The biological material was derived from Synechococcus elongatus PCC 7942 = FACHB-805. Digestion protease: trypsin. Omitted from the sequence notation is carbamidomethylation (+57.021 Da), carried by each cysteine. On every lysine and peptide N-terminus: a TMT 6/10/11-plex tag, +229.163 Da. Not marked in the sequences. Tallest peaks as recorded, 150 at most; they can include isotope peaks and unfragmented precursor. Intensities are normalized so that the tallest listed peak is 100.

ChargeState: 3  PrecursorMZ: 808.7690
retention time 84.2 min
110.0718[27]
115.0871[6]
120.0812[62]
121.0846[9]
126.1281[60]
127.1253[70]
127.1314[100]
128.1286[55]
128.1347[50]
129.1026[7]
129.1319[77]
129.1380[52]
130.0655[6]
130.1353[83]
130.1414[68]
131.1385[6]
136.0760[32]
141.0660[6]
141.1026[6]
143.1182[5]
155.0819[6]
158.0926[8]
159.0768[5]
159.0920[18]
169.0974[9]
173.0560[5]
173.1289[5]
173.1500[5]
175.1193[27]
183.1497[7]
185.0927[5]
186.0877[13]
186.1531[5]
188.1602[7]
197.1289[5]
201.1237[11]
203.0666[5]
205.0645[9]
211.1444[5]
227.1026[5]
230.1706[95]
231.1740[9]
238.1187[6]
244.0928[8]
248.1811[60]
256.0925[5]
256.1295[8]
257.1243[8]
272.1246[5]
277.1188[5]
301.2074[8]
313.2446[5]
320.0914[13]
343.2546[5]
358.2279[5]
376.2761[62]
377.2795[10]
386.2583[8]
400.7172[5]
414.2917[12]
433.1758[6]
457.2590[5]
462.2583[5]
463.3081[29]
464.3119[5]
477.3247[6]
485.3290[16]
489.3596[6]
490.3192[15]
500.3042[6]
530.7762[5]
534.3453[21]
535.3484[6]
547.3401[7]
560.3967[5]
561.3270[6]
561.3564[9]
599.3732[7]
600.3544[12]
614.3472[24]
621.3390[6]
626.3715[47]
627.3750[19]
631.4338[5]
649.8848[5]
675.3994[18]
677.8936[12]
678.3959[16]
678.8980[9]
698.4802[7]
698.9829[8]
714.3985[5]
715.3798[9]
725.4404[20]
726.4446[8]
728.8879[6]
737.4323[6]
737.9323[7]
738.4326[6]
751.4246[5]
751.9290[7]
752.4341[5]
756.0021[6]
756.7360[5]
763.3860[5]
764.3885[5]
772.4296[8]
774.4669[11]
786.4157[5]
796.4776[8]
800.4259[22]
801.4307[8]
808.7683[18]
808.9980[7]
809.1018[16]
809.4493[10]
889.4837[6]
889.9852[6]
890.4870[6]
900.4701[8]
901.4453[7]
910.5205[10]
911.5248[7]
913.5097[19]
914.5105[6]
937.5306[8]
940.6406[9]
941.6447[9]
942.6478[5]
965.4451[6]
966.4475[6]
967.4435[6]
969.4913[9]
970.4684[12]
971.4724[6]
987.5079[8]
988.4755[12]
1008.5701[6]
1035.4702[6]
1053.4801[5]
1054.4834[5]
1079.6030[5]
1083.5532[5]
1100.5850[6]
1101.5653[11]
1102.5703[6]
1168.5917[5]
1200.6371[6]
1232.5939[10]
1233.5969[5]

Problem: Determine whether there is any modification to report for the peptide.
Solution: Yes. Modification(s): oxidation on M7.

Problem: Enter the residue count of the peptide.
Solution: The peptide has 18 residues.

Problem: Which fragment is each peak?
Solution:
126.13  reporter
127.13  reporter
127.13  reporter
128.13  reporter
128.13  reporter
129.13  reporter
129.14  reporter
130.14  reporter
130.14  reporter
131.14  reporter
136.08  immonium Y
159.09  immonium W
230.17  cleaved tag
231.17  cleaved tag 13C
257.12  AAN internal
320.09  M(+15.99)GD internal
358.23  b1
376.28  y1
377.28  y1 13C
433.18  LM(+15.99)GD internal
490.32  y2
500.30  b3
561.36  y3
614.35  b4
675.40  y4
772.43  a5
774.47  y5
800.43  b5
801.43  b5 13C
808.77  precursor+++
809.10  precursor+++ 13C
913.51  b6
914.51  b6 13C
937.53  y6
1008.57  y7
1079.60  y8
1168.59  b9-CH4SO
1232.59  b9
1233.60  b9 13C

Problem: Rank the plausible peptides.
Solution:
#1 QAANWLM(+15.99)GDIAAYVNANK, probability 98%
Likely also present: MTVSDSDSLSPASLVNPKPLVAAIK, 4+, precursor 807.72. Ions: b2 462.26, y2 489.36, y3 560.40, b3 561.33, y4 631.43, b5 763.39, y7 940.64, b7 965.45